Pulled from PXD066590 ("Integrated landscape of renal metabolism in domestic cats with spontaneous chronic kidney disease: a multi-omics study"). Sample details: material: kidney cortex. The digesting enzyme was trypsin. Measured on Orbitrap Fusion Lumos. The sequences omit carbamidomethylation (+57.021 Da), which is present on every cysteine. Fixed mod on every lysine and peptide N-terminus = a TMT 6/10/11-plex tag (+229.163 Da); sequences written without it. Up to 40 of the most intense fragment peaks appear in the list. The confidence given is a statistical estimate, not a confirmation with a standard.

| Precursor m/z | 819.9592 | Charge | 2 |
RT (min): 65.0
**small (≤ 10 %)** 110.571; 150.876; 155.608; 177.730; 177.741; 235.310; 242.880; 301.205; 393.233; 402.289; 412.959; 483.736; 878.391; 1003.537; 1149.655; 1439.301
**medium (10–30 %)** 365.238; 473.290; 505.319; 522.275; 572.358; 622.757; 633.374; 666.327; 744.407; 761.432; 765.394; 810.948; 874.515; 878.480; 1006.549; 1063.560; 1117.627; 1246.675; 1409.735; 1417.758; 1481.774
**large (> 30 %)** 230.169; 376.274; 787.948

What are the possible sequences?
YEGSVLQGAEK (confidence 99%)

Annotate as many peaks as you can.
230.169 = tag ion; 365.238 = a1; 376.274 = y1; 393.233 = b1; 505.319 = y2; 522.275 = b2; 633.374 = y4; 666.327 = b4; 744.407 = y5-NH3; 761.432 = y5; 765.394 = b5; 810.948 = p-H2O^2; 874.515 = y6; 878.480 = b6; 1063.560 = b8; 1117.627 = y9; 1246.675 = y10

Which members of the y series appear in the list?
y1, y2, y4, y5, y6, y9 and y10.